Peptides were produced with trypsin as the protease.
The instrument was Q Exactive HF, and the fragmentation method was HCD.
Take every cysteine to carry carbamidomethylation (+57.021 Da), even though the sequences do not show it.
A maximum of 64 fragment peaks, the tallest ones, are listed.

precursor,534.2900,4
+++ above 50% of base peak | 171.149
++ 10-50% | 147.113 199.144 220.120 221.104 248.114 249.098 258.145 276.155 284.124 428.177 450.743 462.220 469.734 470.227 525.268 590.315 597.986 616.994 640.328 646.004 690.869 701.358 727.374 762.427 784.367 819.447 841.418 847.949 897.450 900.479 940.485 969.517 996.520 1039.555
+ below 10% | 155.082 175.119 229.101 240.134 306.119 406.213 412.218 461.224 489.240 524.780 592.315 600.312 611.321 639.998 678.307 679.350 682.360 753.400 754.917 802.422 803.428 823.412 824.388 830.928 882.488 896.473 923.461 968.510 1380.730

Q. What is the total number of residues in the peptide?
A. Its length is 20 residues.

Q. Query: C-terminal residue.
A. Lysine, K.

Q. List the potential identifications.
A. VVSGPGEKPMIVVNHKGEEK
Estimated confidence: 0.99

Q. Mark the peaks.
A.
mz,ion
147.113,y1
155.082,int GP
171.149,a2
199.144,b2
229.101,int PM
258.145,y2-H2O
276.155,y2
284.124,int PGE
412.218,int PGEK
462.220,y4
590.315,y5
597.986,y16³⁺
616.994,y17³⁺
646.004,y18³⁺
682.360,y12-NH3²⁺
690.869,y12²⁺
727.374,y6
754.917,y13²⁺
823.412,y7-H2O
824.388,y7-NH3
841.418,y7
847.949,y15²⁺
896.473,y16²⁺
923.461,y8-NH3
940.485,y8
968.510,y18²⁺
1039.555,y9
1380.730,y12